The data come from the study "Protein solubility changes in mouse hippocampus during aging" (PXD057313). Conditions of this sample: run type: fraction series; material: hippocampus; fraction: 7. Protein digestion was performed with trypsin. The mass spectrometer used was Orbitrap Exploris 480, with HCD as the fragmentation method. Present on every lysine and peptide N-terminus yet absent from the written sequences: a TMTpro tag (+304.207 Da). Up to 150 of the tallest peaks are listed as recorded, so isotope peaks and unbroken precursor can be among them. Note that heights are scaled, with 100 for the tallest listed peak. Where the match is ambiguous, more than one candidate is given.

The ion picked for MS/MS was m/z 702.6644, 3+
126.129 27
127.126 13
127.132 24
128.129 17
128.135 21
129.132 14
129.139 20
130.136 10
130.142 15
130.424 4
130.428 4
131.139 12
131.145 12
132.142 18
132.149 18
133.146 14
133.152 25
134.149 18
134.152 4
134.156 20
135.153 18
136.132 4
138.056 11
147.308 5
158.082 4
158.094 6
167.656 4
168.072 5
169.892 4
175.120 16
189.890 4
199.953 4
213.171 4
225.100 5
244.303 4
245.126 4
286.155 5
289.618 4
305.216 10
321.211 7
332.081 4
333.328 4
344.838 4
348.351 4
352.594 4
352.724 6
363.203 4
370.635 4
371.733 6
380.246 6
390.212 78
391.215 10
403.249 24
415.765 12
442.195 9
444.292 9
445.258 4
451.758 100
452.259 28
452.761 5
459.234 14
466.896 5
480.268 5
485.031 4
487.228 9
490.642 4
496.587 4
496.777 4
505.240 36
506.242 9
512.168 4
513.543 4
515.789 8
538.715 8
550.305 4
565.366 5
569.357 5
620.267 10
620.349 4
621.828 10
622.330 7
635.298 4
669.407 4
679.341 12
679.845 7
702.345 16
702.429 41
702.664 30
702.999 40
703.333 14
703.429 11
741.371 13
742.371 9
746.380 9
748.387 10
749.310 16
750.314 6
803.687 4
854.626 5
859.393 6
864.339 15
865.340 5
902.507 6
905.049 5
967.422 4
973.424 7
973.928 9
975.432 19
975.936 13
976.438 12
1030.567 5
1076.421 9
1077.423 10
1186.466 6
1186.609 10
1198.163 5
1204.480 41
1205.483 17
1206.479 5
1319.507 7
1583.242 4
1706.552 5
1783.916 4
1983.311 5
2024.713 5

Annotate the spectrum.
175.120	y1 +R
390.212	y4 +GAS
505.240	y5 +D
620.267	y6 +D
749.310	y7 +E
864.339	y8 +D
1076.421	y10 +PD
538.715	y10^2
1204.480	y12 +GA
1319.507	y13 +D
902.507	b6
451.758	b6^2
480.268	b7^2 +G
1030.567	b8 +A
515.789	b8^2
621.828	b10^2 +PD
679.341	b11^2 +D
158.094	y1-NH3
245.126	y2-NH3
487.228	y5-H2O
1186.466	y12-H2O
669.407	b4-NH3
702.664	precursor^3
442.195	int. PGATD
305.216	whole tag
126.129	tag reporter
127.126	tag reporter
127.132	tag reporter
128.129	tag reporter
128.135	tag reporter
129.132	tag reporter
129.139	tag reporter
130.136	tag reporter
130.142	tag reporter
131.139	tag reporter
131.145	tag reporter
132.142	tag reporter
132.149	tag reporter
133.146	tag reporter
133.152	tag reporter
134.149	tag reporter
134.152	tag reporter
134.156	tag reporter
135.153	tag reporter
391.215	y4 M+1
452.259	b6^2 M+1
452.761	b6^2 M+2
506.242	y5 M+1
622.330	b10^2 M+1
679.845	b11^2 M+1
702.999	precursor^3 M+1
703.333	precursor^3 M+2
750.314	y7 M+1
865.340	y8 M+1
1077.423	y10 M+1
1205.483	y12 M+1
1206.479	y12 M+2

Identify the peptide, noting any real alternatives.
RPGATDGAPDDEDDGASR
Confidence in the match: 99%

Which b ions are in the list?
b6, b7, b8, b10 and b11.

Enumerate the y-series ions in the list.
y1, y4, y5, y6, y7, y8, y10, y12 and y13.

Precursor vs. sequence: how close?
The calculated m/z is 702.6600, so the error is +6.2 ppm.

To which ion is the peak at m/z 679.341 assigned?
Ion b11^2 is the peak at m/z 679.341: the first 11 residues (RPGATDGAPDD), charge 2+.